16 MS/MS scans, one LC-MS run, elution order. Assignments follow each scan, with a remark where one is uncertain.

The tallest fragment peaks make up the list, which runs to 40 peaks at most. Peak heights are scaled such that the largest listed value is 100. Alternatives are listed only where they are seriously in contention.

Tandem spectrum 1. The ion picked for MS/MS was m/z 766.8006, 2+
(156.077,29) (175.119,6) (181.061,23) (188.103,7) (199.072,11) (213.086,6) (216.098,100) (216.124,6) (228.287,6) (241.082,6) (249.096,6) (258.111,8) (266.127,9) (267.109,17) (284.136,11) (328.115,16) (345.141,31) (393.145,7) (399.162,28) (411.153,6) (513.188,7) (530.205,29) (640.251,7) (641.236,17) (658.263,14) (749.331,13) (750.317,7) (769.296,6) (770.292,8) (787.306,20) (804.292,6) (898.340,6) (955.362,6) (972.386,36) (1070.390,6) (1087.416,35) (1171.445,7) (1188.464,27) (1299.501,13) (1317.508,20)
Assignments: 156.077: y1; 188.103: a2; 199.072: b2-NH3; 216.098: b2; 258.111: int QE; 266.127: y2-H2O; 267.109: y2-NH3; 284.136: y2; 328.115: b3-NH3; 345.141: b3; 399.162: y3; 530.205: y4; 640.251: y5-H2O; 641.236: y5-NH3; 658.263: y5; 769.296: y6-H2O; 787.306: y6; 898.340: y7-NH3; 955.362: y8-NH3; 972.386: y8; 1070.390: y9-NH3; 1087.416: y9; 1171.445: y10-NH3; 1188.464: y10; 1299.501: y11-H2O; 1317.508: y11
Top hit: SQETN(+0.98)GQEQMDQH
Probability correct: 0.99
PTMs: deamidation on N5
Protein's organism: Bombyx mori

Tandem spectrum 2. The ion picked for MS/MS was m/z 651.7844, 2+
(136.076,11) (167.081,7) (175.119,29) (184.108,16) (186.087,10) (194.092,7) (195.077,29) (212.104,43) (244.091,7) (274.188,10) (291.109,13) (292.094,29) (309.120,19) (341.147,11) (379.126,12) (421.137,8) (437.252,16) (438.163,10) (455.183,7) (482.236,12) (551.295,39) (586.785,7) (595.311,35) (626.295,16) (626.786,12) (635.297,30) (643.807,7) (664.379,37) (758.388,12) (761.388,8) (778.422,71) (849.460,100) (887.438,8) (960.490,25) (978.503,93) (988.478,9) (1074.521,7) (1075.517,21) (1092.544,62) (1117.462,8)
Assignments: 136.076: imm(Y); 175.119: y1; 186.087: b2; 482.236: y4; 595.311: y5; 758.388: y6; 887.438: y7; 1117.462: y9
Top hit: ANDDEYLYSGR
Probability correct: 0.90
PTMs: none
Peptide ends: one end was not made by the enzyme

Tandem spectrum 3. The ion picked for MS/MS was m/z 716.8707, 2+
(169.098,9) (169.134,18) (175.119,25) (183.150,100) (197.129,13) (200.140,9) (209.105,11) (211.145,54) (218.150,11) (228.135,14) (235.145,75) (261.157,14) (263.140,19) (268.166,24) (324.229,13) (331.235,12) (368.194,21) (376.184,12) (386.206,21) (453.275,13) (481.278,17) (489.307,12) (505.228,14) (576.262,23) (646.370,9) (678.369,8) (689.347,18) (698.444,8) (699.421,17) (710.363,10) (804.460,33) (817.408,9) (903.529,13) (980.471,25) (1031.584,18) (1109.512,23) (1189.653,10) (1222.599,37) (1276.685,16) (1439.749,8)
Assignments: 183.150: a2; 211.145: b2; 261.157: y3; 324.229: b3; 376.184: y4; 453.275: b4; 505.228: y5; 576.262: y6; 689.347: y7; 817.408: y8; 980.471: y9; 1109.512: y10; 1222.599: y11
Top hit: PILEYQLAEDGGK
Probability correct: 0.99
PTMs: none

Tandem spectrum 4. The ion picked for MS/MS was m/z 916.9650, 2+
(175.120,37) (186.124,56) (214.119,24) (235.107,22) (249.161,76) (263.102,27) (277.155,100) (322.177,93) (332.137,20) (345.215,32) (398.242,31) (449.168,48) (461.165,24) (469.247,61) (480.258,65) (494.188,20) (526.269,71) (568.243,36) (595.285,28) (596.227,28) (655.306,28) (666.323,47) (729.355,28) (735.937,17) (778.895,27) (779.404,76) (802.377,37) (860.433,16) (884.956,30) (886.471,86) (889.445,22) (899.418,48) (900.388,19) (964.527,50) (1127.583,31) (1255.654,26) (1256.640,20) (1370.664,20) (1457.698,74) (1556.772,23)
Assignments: 175.120: y1; 235.107: int FS; 249.161: a2; 277.155: b2; 480.258: y4; 494.188: int SDQY; 595.285: y5; 666.323: y6; 729.355: y12^2; 778.895: y13^2; 779.404: y7; 860.433: y14^2; 964.527: y8; 1127.583: y9; 1255.654: y10; 1370.664: y11; 1457.698: y12; 1556.772: y13
Top hit: IYVSDQYK(+57.02)LADAFSR
Probability correct: 0.90
PTMs: carbamidomethylation on K8
Protein's organism: Bombyx mori

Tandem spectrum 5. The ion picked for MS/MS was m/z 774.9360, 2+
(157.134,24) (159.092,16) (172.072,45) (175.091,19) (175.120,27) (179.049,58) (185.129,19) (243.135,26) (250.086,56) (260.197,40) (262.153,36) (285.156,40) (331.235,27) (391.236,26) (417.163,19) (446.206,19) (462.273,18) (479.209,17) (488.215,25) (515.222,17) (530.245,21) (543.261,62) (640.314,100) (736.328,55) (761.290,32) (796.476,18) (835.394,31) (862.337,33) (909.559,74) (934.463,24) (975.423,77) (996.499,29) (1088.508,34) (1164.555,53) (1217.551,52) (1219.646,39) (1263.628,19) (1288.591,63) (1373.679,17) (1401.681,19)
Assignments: 179.049: y1; 250.086: y2; 391.236: int VPPP; 446.206: y4; 462.273: int PPPVA; 543.261: y5; 640.314: y6; 909.559: b9
Top hit: LPAFKPGVVPPPVAC(+57.02)
Probability correct: 0.90
PTMs: carbamidomethylation on C15
Protein's organism: Bombyx mori
Peptide ends: one end was not made by the enzyme

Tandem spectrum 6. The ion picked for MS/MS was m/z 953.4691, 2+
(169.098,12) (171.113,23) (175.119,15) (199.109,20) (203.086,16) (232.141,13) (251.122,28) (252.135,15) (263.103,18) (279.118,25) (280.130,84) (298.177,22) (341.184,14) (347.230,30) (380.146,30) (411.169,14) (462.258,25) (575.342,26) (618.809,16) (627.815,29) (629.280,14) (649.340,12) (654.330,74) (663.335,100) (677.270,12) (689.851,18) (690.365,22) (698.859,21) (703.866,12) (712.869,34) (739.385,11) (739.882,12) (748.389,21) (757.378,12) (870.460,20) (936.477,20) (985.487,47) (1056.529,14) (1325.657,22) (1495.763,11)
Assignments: 169.098: int PA; 171.113: a2; 199.109: b2; 203.086: int AM; 251.122: int MF-CO; 263.103: y2-NH3; 279.118: int MF; 280.130: y2; 298.177: b3; 341.184: int PATA; 411.169: y3; 618.809: b12-H2O^2; 627.815: b12^2; 629.280: b6; 654.330: b13-H2O^2; 663.335: b13^2; 703.866: b14-H2O^2; 712.869: b14^2; 739.385: b15-H2O^2; 739.882: b15-H2O^2+i; 748.389: b15^2; 757.378: b7; 870.460: b8; 985.487: b9; 1325.657: b13; 1495.763: b15
Top hit: TPVSEDKIDPATAVAMFN
Probability correct: 0.99
PTMs: none
Peptide ends: one end was not made by the enzyme

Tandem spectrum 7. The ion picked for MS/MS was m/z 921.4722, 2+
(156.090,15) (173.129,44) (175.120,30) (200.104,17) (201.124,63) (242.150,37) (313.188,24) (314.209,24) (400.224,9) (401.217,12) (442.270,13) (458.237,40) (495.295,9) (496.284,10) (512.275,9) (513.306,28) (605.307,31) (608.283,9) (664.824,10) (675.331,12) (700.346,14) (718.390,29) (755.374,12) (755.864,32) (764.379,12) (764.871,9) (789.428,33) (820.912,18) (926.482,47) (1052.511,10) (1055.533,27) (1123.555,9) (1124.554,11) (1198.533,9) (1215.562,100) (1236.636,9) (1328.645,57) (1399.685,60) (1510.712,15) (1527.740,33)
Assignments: 173.129: a2; 175.120: y1; 200.104: int QA; 201.124: b2; 242.150: int IQ; 313.188: int IQA; 314.209: b3; 401.217: y3; 442.270: b4; 458.237: y4; 495.295: b5-H2O; 496.284: b5-NH3; 513.306: b5; 605.307: y5; 608.283: y10^2; 664.824: y11^2; 700.346: y12^2; 718.390: y6; 755.374: y13-H2O^2; 755.864: y13-NH3^2; 764.379: y13^2; 789.428: y7; 820.912: y14^2; 926.482: y8; 1052.511: b9; 1055.533: y9; 1123.555: b10; 1124.554: b10+i; 1198.533: y10-NH3; 1215.562: y10; 1236.636: b11; 1328.645: y11; 1399.685: y12; 1510.712: y13-NH3; 1527.740: y13
Top hit: SLIQAIC(+57.02)EHALFGPER isolated at M+1
Probability correct: 0.99
PTMs: carbamidomethylation on C7

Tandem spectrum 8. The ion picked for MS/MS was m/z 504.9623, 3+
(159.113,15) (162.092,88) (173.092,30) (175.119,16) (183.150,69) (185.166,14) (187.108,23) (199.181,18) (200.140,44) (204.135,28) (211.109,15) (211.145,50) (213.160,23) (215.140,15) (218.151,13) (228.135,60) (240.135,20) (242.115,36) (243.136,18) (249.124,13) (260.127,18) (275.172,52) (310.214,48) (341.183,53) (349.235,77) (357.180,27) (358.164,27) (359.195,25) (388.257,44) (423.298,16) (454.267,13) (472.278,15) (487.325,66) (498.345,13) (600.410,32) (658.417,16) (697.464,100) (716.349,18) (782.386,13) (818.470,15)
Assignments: 173.092: b2; 183.150: int PI-CO; 185.166: int VI-CO; 187.108: y2-NH3; 204.135: y2; 211.145: int PI; 213.160: int VI; 215.140: int IE-CO; 242.115: b3-H2O; 243.136: int IE; 260.127: b3; 275.172: y3; 310.214: int VPI; 341.183: b4-H2O; 349.235: y7^2; 358.164: int IED; 359.195: b4; 388.257: y4; 423.298: int PIVI; 454.267: b5-H2O; 472.278: b5; 487.325: y5; 600.410: y6; 697.464: y7; 716.349: b7
Top hit: TASVIEDVPIVIAGK isolated at M+1
Probability correct: 0.99
PTMs: none
Protein's organism: Bombyx mori

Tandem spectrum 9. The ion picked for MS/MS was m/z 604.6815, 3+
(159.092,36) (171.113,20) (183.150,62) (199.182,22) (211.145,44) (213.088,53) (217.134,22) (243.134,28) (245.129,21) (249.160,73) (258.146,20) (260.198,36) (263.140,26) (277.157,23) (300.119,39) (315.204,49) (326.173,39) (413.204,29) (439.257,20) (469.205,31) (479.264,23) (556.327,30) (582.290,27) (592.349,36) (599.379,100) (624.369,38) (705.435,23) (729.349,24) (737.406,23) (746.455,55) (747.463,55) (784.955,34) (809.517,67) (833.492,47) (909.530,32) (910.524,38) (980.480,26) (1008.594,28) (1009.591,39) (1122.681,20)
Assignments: 249.160: a2; 277.157: b2; 746.455: y6; 747.463: y6+i; 909.530: y7; 1008.594: y8; 1009.591: y8+i
Top hit: IYSPDLIVYPFLNKK isolated at M+2
Probability correct: 0.70
Lower-ranked matches: something else (prob. 0.30)

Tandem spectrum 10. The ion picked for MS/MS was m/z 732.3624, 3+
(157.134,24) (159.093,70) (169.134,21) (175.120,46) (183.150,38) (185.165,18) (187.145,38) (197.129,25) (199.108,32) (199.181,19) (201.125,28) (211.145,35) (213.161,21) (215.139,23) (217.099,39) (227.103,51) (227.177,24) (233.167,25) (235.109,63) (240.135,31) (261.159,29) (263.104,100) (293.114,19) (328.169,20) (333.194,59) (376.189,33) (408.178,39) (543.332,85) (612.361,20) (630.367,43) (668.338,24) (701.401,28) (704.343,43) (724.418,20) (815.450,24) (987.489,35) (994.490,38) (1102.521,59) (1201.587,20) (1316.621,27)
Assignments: 159.093: imm(W); 183.150: int PL-CO; 211.145: int PL; 233.167: int LF-CO; 235.109: a2; 261.159: int LF; 263.104: b2; 333.194: y2; 376.189: b3; 543.332: y4; 612.361: y5-H2O; 630.367: y5; 701.401: y6; 815.450: y7; 987.489: y9; 994.490: b8; 1102.521: y10; 1201.587: y11; 1316.621: y12
Top hit: FDLFEKVDVN(+0.98)GDNASPLWK
Probability correct: 0.99
PTMs: deamidation on N10
Protein's organism: Bombyx mori

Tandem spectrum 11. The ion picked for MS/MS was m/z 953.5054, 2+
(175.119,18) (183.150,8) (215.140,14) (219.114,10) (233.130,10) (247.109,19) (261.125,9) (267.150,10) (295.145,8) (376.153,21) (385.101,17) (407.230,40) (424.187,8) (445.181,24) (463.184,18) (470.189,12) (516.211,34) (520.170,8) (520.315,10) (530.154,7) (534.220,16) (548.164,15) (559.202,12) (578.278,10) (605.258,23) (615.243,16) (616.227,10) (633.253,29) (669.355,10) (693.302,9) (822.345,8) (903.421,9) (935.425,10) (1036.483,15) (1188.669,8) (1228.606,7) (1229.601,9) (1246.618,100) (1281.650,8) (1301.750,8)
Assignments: 219.114: a2; 247.109: b2; 376.153: b3; 407.230: y3; 463.184: b4; 516.211: b5-H2O; 520.315: y4; 534.220: b5; 605.258: b6; 903.421: b9; 1188.669: y10; 1301.750: y11
Top hit: (+26.02)-YGESAALNAQLIEIPYK
Probability correct: 0.90
PTMs: an acetaldehyde adduct on the N-terminus

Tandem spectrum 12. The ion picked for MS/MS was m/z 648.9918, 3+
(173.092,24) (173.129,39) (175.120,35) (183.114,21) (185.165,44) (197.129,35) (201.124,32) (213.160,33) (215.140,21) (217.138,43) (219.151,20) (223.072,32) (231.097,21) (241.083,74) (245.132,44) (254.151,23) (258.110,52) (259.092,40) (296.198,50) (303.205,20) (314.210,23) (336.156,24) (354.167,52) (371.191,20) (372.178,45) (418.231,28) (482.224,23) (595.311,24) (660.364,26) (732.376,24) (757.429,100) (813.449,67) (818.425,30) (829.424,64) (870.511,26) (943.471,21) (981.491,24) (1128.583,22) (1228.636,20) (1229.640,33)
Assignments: 303.205: y3; 418.231: y4; 660.364: y6; 818.425: y8; 981.491: y9
Top hit: FGSGYPELLYSALEN(+0.98)GVK
Probability correct: 0.80
Lower-ranked matches: something else (prob. 0.20)

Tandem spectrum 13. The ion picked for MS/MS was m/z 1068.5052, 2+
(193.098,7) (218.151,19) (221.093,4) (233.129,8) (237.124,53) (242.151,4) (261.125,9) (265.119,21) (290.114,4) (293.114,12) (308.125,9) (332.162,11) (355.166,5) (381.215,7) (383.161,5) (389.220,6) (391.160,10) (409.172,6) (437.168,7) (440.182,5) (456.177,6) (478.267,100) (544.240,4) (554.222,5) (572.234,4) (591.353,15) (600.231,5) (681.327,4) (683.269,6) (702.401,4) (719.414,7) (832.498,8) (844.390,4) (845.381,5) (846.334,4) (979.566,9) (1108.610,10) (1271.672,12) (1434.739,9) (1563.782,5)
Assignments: 193.098: int GY-CO; 218.151: y2; 221.093: int GY; 233.129: int PY-CO; 237.124: a2; 242.151: int LQ; 261.125: int PY; 265.119: b2; 290.114: int YSG-H2O; 293.114: int YE; 308.125: int YSG; 332.162: int PYA; 381.215: y3; 389.220: int FLQ; 391.160: b4-H2O; 409.172: b4; 437.168: int SGYE; 440.182: int YEF; 456.177: int YEY; 478.267: y4; 544.240: a5; 554.222: b5-H2O; 572.234: b5; 591.353: y5; 683.269: b6-H2O; 719.414: y6; 832.498: y7; 846.334: b7-H2O; 979.566: y8; 1108.610: y9; 1271.672: y10; 1434.739: y11; 1563.782: y12
Top hit: TYSGYEYYEFLQIPYAK isolated at M+1
Probability correct: 0.99
PTMs: none

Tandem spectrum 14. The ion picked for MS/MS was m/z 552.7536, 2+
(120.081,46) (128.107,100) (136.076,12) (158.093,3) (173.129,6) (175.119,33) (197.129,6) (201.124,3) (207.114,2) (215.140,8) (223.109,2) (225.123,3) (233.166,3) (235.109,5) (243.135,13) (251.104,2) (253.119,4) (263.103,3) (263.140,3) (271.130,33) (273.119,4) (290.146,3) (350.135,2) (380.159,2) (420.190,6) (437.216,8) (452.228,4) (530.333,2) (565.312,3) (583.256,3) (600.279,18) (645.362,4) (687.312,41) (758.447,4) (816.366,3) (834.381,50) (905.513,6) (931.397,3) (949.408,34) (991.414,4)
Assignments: 120.081: imm(F); 128.107: a1; 136.076: imm(Y); 158.093: y1-NH3; 175.119: y1; 207.114: int FS-CO; 223.109: int SY-CO; 235.109: int FS; 243.135: a2; 251.104: int SY; 253.119: b2-H2O; 263.103: int DF; 271.130: b2; 273.119: y2-NH3; 290.146: y2; 350.135: int DFS; 420.190: y3-NH3; 437.216: y3; 583.256: y4-NH3; 600.279: y4; 687.312: y5; 816.366: y6-H2O; 834.381: y6; 931.397: y7-H2O; 949.408: y7
Top hit: (+42.01)-IDFSYFDR
Probability correct: 0.85
Lower-ranked matches: something else (prob. 0.15)
PTMs: acetylation on the N-terminus

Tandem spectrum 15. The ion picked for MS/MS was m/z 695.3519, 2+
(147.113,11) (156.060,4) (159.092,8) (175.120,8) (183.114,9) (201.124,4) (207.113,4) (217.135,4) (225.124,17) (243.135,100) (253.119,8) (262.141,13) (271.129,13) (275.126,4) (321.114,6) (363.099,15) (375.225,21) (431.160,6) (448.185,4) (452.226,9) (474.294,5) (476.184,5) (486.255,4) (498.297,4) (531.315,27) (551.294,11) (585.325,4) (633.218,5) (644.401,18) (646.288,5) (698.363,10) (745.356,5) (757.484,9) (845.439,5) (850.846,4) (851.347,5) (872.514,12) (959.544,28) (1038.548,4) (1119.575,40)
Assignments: 147.113: y1; 243.135: a2; 253.119: b2-H2O; 262.141: y2; 271.129: b2; 363.099: int C(+57.02)SD; 375.225: y3; 431.160: b3; 474.294: y4; 476.184: int IC(+57.02)SD; 531.315: y5; 633.218: b5; 644.401: y6; 757.484: y7; 872.514: y8; 959.544: y9; 1119.575: y10
Top hit: (+42.01)-DIC(+57.02)SDILGVLDK
Probability correct: 0.75
Lower-ranked matches: something else (prob. 0.25)

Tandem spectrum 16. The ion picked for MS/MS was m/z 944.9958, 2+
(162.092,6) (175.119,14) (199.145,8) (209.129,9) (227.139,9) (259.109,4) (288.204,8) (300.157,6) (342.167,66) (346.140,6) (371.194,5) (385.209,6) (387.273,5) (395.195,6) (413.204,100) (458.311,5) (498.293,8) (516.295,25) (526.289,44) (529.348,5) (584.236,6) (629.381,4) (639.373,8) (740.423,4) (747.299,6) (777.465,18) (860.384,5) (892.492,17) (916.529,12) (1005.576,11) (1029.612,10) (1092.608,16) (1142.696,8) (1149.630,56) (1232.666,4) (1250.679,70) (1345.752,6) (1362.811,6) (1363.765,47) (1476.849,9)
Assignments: 162.092: a1; 175.119: y1; 259.109: b2-H2O; 346.140: b3-H2O; 516.295: y4; 584.236: b5; 629.381: y5; 747.299: b6; 860.384: b7; 916.529: y8; 1029.612: y9; 1142.696: y10; 1345.752: y12-NH3
Top hit: (+42.01)-FSSYGYLLSTVLPPFR
Probability correct: 0.40
Lower-ranked matches: something else (prob. 0.60)

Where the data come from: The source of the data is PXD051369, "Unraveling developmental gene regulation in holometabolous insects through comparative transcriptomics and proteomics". The sample material stems from Bombyx mori. Sample details: material: whole animal; time: pupa, day 3 post-pupation; stage: pupa. Protein cleavage by trypsin. Mass spectrometer Orbitrap Exploris 480, fragmentation HCD.